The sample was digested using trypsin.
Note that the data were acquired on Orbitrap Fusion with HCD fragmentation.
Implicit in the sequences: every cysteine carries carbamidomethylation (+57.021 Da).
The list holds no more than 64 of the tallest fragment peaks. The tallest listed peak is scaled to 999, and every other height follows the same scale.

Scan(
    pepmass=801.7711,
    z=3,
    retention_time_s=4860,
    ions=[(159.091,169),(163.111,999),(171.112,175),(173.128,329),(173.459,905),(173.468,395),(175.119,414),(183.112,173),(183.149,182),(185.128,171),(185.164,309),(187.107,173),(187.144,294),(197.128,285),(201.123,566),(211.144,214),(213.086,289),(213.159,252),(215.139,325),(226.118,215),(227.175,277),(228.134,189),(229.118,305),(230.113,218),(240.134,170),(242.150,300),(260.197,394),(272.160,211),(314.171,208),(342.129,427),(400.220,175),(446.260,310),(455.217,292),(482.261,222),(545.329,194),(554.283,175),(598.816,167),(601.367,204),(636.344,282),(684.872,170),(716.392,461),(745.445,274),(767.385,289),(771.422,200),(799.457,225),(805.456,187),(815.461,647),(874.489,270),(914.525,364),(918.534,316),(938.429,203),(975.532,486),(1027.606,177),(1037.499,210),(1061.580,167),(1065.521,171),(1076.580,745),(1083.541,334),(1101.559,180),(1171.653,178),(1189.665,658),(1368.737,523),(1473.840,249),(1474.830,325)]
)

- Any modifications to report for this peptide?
  Nope.

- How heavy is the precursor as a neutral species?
  Mass (neutral) 2402.291 Da, computed as (m/z − 1.00728) × 3.

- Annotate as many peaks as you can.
  260.197 = y2 +IK | 446.260 = y4 +AD | 545.329 = y5 +V | 745.445 = y7 +SL | 874.489 = y8 +E | 975.532 = y9 +T | 1076.580 = y10 +T | 1189.665 = y11 +L | 1474.830 = y14 +ATI | 272.160 = b3 +SAL | 400.220 = b4 +Q | 1101.559 = b12 | 1171.653 = y11-H2O | 1083.541 = b12-H2O | 242.150 = int(VAA)

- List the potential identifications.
  SALQNASSVAATILTTESLVADIK - 98%

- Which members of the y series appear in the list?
  y2, y4, y5, y7, y8, y9, y10, y11 and y14.

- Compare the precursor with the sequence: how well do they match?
  The calculated value is m/z 801.7708, and the resulting error is +0.4 ppm.

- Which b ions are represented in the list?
  b3, b4 and b12.